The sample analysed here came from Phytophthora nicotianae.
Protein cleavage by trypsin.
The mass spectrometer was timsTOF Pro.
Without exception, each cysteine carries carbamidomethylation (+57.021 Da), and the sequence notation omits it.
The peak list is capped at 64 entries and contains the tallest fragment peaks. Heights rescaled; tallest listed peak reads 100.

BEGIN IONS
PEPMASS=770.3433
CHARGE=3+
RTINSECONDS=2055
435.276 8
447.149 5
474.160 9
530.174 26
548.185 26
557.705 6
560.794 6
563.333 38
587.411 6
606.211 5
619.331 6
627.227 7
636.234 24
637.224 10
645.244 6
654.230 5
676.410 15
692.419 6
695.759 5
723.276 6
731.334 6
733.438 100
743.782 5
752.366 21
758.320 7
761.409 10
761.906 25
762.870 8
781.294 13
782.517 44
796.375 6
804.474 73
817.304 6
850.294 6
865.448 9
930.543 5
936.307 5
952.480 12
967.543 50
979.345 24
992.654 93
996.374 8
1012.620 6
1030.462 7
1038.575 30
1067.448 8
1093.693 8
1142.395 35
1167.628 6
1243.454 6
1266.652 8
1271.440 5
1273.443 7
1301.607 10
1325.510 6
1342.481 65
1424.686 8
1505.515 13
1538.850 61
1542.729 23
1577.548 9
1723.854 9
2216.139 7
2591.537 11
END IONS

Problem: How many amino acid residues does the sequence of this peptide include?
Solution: 19 residues.

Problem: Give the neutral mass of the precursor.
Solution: Mass (neutral) 2308.008 Da, computed as (m/z − 1.00728) × 3.

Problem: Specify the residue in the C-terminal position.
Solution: R = arginine.

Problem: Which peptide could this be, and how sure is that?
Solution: DCSEKN[+0.9840]DEYEAYAGLQLFR, 0.90

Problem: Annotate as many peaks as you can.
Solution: 733.438 -> y6 | 804.474 -> y7 | 1342.481 -> b11 | 967.543 -> y8 | 563.333 -> y4 | 1142.395 -> b9 | 1038.575 -> y9 | 979.345 -> b8 | 636.234 -> b10++ | 676.410 -> y5 | 435.276 -> y3 | 627.227 -> b10-H2O++ | 1243.454 -> a10 | 1167.628 -> y10 | 850.294 -> b7 | 817.304 -> b14++ | 1271.440 -> b10

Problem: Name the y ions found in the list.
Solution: y3, y4, y5, y6, y7, y8, y9 and y10.

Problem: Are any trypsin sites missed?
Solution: n = 1; after K5.

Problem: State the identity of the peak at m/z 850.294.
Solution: The signal at m/z 850.294 is annotated b7: the first 7 residues (DCSEKND), charge 1+.